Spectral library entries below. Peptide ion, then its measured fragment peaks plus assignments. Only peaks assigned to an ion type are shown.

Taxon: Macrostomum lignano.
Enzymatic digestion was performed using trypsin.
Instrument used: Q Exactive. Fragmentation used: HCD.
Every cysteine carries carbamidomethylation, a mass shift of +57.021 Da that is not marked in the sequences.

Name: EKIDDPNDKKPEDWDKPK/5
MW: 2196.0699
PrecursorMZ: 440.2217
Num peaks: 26
102.055 6 a_1
129.102 100 y_1-H2O
130.087 7 y_1-NH3
147.113 12 y_1
159.092 6 immonium W
226.155 7 y_2-H2O
240.134 17 b_2-H2O
244.166 20 y_2
327.130 6 internal DPN
338.835 3 y_8(3+)
342.130 5 internal PED
353.218 8 b_3-H2O
372.260 4 y_3
468.245 8 b_4-H2O
487.292 6 y_4
507.749 8 y_8(2+)
527.266 3 internal WDKP
532.940 5 y_13(3+)
571.795 3 y_9(2+)
583.274 8 b_5-H2O
601.283 4 b_5
643.238 3 internal PEDWD
673.366 4 y_5
693.357 3 y_11(2+)
788.392 3 y_6
1014.492 5 y_8
Estimated probability: 0.99

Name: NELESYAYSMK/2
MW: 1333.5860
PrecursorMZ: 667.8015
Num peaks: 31
102.056 41 immonium E
129.103 20 y_1-H2O
130.087 12 y_1-NH3
136.076 45 immonium Y
147.113 23 y_1
199.072 28 internal ES-H2O
215.139 16 internal EL-CO
216.098 88 a_2
217.083 11 internal ES
223.108 8 internal SY-CO
225.123 8 internal EL-H2O
226.083 40 b_2-H2O
227.066 8 b_2-NH3
235.107 9 internal YA
243.134 15 internal EL
244.093 100 b_2
251.102 12 internal SY
278.153 20 y_2
304.129 7 internal SYA-H2O
322.140 22 internal SYA
340.150 9 b_3-NH3
357.176 29 b_3
365.186 45 y_3
451.183 8 internal ESYA
528.250 34 y_4
599.286 26 y_5
762.353 18 y_6
849.382 45 y_7
960.410 13 y_8-H2O
978.424 38 y_8
1091.509 35 y_9
Estimated probability: 0.99

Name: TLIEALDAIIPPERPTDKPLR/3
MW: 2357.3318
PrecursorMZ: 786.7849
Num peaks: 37
102.055 4 immonium E
175.119 19 y_1
187.144 100 a_2
199.180 5 internal LI-CO
201.087 3 internal EA
215.139 93 b_2
227.175 3 internal LI
243.133 22 internal IE
300.155 10 internal ALD
310.212 3 b_3-H2O
314.170 19 internal IEA
328.222 11 b_3
371.191 4 internal ALDA
385.257 5 y_3
413.239 3 internal LDAI
427.254 3 internal LIEA
429.197 4 internal EALD
439.254 4 b_4-H2O
457.264 7 b_4
491.793 7 y_8(2+)
510.293 8 b_5-H2O
513.350 81 y_4
528.303 9 b_5
644.854 12 y_11-NH3(2+)
653.366 59 y_11(2+)
709.908 25 y_12(2+)
766.449 17 y_13(2+)
801.968 39 y_14(2+)
809.439 3 b_8-H2O
827.450 3 b_8
859.482 43 y_15(2+)
916.024 24 y_16(2+)
951.543 29 y_17(2+)
1007.063 7 y_18-H2O(2+)
1016.064 34 y_18(2+)
1072.604 22 y_19(2+)
1288.705 7 y_11-NH3
Estimated probability: 0.99